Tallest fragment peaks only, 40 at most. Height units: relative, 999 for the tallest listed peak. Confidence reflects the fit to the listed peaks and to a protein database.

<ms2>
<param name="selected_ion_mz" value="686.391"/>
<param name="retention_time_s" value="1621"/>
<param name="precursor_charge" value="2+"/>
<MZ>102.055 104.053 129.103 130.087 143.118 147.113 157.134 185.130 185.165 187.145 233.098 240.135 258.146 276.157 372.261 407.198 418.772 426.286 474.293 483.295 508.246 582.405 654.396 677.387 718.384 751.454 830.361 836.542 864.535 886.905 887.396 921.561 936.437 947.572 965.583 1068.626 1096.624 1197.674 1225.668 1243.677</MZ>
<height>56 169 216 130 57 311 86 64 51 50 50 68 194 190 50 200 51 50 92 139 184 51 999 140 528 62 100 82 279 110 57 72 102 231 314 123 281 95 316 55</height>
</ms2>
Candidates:
#1 GIVRIDPLTMEK (almost certain)
Modifications: none | Formula: C60H106N16O18S | Theoretical neutral mass: 1370.7592 Da | Bonds covered: 7 of 11 | Neutral mass: 1370.767 Da | Order taken from the database: G1-R4, I5-D6
Matched peaks: 102.055 E immonium | 104.053 M immonium | 129.103 y1-H2O | 130.087 y1-NH3 | 143.118 a2 | 147.113 y1 | 233.098 internal TM | 258.146 y2-H2O | 276.157 y2 | 407.198 y3 | 426.286 b4 | 474.293 b9-H2O²⁺ | 483.295 b9²⁺ | 508.246 y4 | 654.396 b6 | 677.387 prec-H2O²⁺ | 718.384 y6 | 751.454 b7 | 836.542 a8 | 864.535 b8 | 947.572 b9-H2O | 965.583 b9 | 1068.626 a10 | 1096.624 b10 | 1197.674 a11 | 1225.668 b11

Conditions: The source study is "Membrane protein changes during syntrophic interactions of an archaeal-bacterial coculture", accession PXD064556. The study covers Nitratidesulfovibrio vulgaris str. Hildenborough and Methanococcus maripaludis S2. Sample details: material: whole cells; medium: CCMA medium, anaerobic, 37 °C; time: stationary phase. Peptides were produced with trypsin as the protease. Fragmentation: HCD; instrument: Orbitrap Exploris 480.